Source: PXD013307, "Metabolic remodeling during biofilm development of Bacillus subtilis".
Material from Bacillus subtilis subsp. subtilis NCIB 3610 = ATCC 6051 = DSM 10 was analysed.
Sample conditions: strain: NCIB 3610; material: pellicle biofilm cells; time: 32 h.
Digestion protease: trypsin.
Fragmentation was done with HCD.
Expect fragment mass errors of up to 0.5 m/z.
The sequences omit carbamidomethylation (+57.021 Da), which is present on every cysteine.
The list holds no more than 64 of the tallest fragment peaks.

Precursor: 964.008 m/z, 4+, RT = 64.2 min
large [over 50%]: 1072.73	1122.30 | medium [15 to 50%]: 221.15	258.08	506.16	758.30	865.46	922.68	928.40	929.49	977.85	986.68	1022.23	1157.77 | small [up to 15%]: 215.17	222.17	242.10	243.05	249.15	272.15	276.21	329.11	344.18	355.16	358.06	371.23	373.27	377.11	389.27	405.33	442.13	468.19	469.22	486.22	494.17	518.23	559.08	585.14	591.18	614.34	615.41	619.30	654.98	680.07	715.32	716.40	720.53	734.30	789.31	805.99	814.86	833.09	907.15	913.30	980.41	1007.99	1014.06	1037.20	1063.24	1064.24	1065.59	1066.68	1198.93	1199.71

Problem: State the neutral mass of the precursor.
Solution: 3852.003 Da, the result of (m/z minus 1.00728) times 4.

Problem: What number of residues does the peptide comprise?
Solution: The peptide is 36 residues long.

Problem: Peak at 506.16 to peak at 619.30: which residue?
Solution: Spacing 113.14 -> leucine or isoleucine (L/I), residue mass 113.08.

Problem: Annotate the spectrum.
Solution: 389.27 -> y3 +TLR, 518.23 -> y4 +E, 928.40 -> y8, 1065.59 -> y9 +H, 680.07 -> y12^2 +HGV, 865.46 -> y16^2, 249.15 -> b2 +TF, 377.11 -> b3 +Q, 506.16 -> b4 +E, 619.30 -> b5 +L, 734.30 -> b6 +D, 980.41 -> b8 +VF, 371.23 -> y3-H2O, 221.15 -> a2, 1066.68 -> y9 isotope

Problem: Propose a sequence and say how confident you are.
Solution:
- TFQELDVFGMSAITAVTAQNTLGVHGVHPLTVETLR, probability 0.98

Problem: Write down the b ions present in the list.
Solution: b2, b3, b4, b5, b6 and b8.

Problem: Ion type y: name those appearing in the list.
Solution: y3, y4, y8, y9, y12 and y16.